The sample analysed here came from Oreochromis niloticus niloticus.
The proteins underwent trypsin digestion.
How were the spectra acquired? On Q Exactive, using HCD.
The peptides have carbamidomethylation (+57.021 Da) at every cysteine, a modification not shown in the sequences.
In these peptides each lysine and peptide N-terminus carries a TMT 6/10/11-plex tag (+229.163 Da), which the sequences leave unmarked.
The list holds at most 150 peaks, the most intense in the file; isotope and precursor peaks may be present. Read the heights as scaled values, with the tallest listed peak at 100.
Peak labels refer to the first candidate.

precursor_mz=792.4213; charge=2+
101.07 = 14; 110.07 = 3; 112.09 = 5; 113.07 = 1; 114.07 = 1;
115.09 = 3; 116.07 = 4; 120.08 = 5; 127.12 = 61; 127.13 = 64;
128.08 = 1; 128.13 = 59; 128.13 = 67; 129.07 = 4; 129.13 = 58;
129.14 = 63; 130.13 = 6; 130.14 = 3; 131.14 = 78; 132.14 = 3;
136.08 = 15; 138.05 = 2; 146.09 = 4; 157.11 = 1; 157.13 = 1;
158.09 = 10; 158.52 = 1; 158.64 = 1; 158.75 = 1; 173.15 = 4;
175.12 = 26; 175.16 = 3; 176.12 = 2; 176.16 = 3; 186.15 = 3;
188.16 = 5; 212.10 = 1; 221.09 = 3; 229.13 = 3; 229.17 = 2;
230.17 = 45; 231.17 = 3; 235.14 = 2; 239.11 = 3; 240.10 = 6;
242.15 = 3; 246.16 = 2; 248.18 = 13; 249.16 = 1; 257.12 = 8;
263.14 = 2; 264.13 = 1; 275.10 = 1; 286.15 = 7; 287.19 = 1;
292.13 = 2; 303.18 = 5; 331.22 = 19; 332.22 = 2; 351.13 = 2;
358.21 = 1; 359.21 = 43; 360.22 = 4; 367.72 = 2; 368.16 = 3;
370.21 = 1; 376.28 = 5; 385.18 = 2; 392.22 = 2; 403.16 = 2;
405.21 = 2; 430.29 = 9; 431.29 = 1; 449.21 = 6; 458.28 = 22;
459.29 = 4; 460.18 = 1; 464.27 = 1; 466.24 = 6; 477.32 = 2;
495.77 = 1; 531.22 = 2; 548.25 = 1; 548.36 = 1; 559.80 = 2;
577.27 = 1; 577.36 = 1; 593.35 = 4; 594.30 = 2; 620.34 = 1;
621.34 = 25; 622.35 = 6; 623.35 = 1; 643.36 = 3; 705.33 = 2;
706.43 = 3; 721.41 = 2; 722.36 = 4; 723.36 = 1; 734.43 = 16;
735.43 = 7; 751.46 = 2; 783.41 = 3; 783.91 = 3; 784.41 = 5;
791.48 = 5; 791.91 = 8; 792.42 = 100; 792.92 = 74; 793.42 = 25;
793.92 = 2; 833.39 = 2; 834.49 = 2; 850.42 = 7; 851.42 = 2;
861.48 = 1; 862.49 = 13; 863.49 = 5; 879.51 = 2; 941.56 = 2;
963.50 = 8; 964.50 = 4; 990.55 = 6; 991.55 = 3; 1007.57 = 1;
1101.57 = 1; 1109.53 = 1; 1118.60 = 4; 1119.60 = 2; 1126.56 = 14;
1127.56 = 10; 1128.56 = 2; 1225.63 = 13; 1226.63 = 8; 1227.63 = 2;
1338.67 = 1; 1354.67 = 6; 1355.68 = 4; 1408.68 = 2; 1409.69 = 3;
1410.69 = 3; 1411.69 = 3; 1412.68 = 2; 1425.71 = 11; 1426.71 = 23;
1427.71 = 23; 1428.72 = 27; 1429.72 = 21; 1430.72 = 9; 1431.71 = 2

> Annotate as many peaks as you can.
y1 +R (175.12), y2 +A (246.16), y3 +G (303.18), y4 +Y (466.24), y5 +Q (594.30), y6 +Q (722.36), y7 +Q (850.42), y8 +L (963.50), y9 +Y (1126.56), y10 +V (1225.63), b1 +E (359.21), b2 +V (458.28), b3 +Y (621.34), b4 +L (734.43), b5 +Q (862.49), b6 +Q (990.55), b7 +Q (1118.60), y1-H2O (157.11), y1-NH3 (158.09), y2-NH3 (229.13), y3-NH3 (286.15), y4-NH3 (449.21), y5-NH3 (577.27), y6-NH3 (705.33), y7-NH3 (833.39), b7-NH3 (1101.57), a1 (331.22), a2 (430.29), a3 (593.35), a4 (706.43), a5 (834.49), p-H2O++ (783.41), p++ (792.42), internal GA (129.07), internal YG (221.09), internal VY-CO (235.14), internal LQ (242.15), internal QQ (257.12), internal VY (263.14), internal QY-CO (264.13), internal QY (292.13), internal LQQ (370.21), internal QQQ (385.18), internal YLQ (405.21), internal QQQY (548.25), imm Q (101.07), imm R-NH3 (112.09), imm Y (136.08), intact tag (230.17), reporter ion (127.12), reporter ion (127.13), reporter ion (128.13), reporter ion (128.13), reporter ion (129.13), reporter ion (129.14), reporter ion (130.13), reporter ion (130.14), reporter ion (131.14), reporter ion M+1 (132.14), y1 M+1 (176.12), intact tag M+1 (231.17), a1 M+1 (332.22), b1 M+1 (360.22), a2 M+1 (431.29), b2 M+1 (459.29), b3 M+1 (622.35), b3 M+2 (623.35), y6 M+1 (723.36), b4 M+1 (735.43), p-H2O++ M+1 (783.91), p-H2O++ M+2 (784.41), p++ M+1 (792.92), p++ M+2 (793.42), p++ M+3 (793.92), y7 M+1 (851.42), b5 M+1 (863.49), y8 M+1 (964.50), b6 M+1 (991.55), b7 M+1 (1119.60), y9 M+1 (1127.56), y10 M+1 (1226.63), y10 M+2 (1227.63)

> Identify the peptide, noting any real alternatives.
#1 EVYLQQQYGAR	99%

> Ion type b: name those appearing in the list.
b1, b2, b3, b4, b5, b6 and b7.

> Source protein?
Heterogeneous nuclear ribonucleoprotein A/B (HNRNPAB, I3K5D2), residues 237 to 247.

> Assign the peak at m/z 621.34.
That peak, m/z 621.34, is b3: the first 3 residues (EVY), charge 1+.